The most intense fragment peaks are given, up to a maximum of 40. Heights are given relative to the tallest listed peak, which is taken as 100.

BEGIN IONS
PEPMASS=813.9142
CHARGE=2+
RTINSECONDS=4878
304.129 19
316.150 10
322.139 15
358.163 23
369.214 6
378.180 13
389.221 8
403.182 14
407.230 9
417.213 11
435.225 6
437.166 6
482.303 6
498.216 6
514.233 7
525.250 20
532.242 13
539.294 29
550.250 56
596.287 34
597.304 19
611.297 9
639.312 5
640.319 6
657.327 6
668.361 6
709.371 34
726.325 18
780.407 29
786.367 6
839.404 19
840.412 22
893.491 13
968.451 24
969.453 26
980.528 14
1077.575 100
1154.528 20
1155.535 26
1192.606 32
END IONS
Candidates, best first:
  FSSLDPSLALAFAC[+57.0215]K | confident
Elemental formula: C74H115N17O22S
Theoretical neutral mass: 1625.8123 Da
Bond coverage: 10 of 14
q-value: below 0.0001
Observed mass: 1625.814 Da
Matched peaks:
304.13  b(3)-H2O
316.15  int. SLD
322.14  b(3)
369.21  int. PSLA
378.18  y(3)
403.18  int. SSLD
407.23  a(4)
417.21  b(4)-H2O
435.23  b(4)
525.25  y(4)
532.24  b(5)-H2O
539.29  y(10)²⁺
550.25  b(5)
596.29  y(5)
709.37  y(6)
780.41  y(7)
893.49  y(8)
980.53  y(9)
1077.58  y(10)
1192.61  y(11)
Likely also present: EVEIWEIDLYC[+57.0215]R/2 at m/z 812.89, with b(3) 358.16, y(3) 498.22, y(4) 611.30, b(5) 657.33, y(5) 726.33, b(6) 786.37, y(6) 839.40, y(7) 968.45, y(8) 1154.53

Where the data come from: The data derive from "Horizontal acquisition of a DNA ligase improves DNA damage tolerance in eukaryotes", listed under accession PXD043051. Organism(s): Adineta vaga. Sample details: material: whole animal soluble protein extract. The enzyme used for digestion was trypsin. Instrument = timsTOF Pro.